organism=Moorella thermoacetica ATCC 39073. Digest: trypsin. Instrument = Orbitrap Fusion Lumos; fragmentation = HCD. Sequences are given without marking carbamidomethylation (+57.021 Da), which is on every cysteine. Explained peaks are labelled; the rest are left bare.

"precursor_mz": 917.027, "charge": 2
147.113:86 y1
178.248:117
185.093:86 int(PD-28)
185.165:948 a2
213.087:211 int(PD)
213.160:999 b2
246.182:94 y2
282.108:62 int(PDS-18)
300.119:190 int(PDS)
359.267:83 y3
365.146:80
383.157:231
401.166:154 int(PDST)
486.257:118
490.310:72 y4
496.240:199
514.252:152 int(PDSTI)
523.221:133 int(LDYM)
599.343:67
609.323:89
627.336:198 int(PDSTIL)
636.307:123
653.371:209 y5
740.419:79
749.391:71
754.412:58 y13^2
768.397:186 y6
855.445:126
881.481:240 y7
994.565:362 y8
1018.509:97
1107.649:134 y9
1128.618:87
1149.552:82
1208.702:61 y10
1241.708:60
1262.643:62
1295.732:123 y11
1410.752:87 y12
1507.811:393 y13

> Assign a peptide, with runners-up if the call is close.
VIIPDSTILLDYMLVK 0.99

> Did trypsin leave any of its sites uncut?
There are none.

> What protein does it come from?
Adenylosuccinate lyase (Moth_2052, Q2RGU1), residues 311 to 326; number of other genes with the same peptide: 1.

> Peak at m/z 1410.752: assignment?
m/z 1410.752 is assigned as y12, that is, the last 12 residues (DSTILLDYMLVK), charge 1+.

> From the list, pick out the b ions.
b2.